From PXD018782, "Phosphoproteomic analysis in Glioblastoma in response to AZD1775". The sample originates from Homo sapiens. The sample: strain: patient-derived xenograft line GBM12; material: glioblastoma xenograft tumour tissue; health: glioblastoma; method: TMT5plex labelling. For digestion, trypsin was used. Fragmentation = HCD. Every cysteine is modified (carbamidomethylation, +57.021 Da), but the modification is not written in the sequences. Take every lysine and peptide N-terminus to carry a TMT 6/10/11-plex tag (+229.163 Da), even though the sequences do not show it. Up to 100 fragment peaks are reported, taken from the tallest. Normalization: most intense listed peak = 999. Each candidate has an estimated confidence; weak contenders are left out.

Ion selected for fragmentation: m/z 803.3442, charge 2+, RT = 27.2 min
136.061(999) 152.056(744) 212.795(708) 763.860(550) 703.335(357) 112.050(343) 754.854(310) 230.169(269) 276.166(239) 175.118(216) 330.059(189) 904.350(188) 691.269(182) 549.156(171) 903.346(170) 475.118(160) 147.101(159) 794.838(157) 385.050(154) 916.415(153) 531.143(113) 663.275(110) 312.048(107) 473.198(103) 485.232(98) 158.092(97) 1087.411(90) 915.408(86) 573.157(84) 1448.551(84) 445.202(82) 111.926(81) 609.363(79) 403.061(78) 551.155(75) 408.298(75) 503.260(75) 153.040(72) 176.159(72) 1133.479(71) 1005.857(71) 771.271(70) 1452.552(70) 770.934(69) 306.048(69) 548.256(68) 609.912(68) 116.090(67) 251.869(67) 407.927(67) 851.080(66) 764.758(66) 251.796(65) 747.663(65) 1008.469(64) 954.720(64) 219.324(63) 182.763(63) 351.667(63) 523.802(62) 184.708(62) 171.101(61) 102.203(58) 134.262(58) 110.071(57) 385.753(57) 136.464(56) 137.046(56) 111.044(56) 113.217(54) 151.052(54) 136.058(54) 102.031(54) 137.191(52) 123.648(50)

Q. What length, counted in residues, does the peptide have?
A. Peptide length = 11 residues.

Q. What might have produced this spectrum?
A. Y[+79.9663]SMPDNSPETR
Posterior probability: 99%

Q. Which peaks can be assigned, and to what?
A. 158.092 (y1-17), 175.118 (y1), 230.169 (intact tag), 276.166 (y2), 445.202 (a1), 473.198 (b1), 485.232 (y4-17), 663.275 (a3), 691.269 (b3), 703.335 (y6), 903.346 (b5), 904.350 (b5 isotope), 915.408 (y8), 1133.479 (y10)

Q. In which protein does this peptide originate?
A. Tensin-1 (TNS1, Q9HBL0), residues 1544 to 1554.

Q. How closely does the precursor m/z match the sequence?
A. m/z (calc) = 803.3445; error = -0.4 ppm.